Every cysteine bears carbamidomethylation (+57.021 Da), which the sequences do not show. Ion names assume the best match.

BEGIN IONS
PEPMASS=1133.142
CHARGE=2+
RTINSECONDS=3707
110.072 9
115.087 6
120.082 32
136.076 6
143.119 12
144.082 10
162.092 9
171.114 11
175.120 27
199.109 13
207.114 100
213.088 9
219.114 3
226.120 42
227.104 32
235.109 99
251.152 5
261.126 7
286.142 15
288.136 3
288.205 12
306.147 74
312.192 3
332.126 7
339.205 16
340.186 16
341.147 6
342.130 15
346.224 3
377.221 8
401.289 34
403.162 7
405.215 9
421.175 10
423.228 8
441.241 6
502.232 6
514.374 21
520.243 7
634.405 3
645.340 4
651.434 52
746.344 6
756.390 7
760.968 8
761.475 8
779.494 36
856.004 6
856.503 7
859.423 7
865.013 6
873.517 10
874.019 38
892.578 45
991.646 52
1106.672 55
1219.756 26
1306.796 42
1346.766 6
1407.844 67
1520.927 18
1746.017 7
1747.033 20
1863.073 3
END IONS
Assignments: 175.120 -> y1 +R, 288.205 -> y2 +I, 401.289 -> y3 +L, 514.374 -> y4 +I, 651.434 -> y5 +H, 779.494 -> y6 +Q, 892.578 -> y7 +L, 991.646 -> y8 +V, 1106.672 -> y9 +D, 1219.756 -> y10 +L, 1306.796 -> y11 +S, 1407.844 -> y12 +T, 1520.927 -> y13 +I, 760.968 -> y13(2+), 873.517 -> y15(2+) +PQ, 235.109 -> b2 +SF, 306.147 -> b3 +A, 405.215 -> b4 +V, 520.243 -> b5 +D, 634.405 -> y5-17, 865.013 -> y15-17(2+), 288.136 -> b3-18, 502.232 -> b5-18, 207.114 -> a2, 377.221 -> a4, 143.119 -> internal-AV-28, 171.114 -> internal-AV, 213.088 -> internal-DP, 219.114 -> internal-FA, 226.120 -> internal-PQ, 251.152 -> internal-HI, 286.142 -> internal-AVD, 339.205 -> internal-PQI, 341.147 -> internal-DPQ, 110.072 -> immonium H, 120.082 -> immonium F, 761.475 -> y13(2+) iso1
Call: SFAVDPQITSLDVLQHILIR - 99%
Calculated mass: 2264.2529 Da; Matched intensity: 79%; Protein's organism: Homo sapiens; Observed mass: 2264.269 Da

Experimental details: Origin (species): Homo sapiens. The proteins were cleaved with trypsin. Peptide fragmentation: HCD.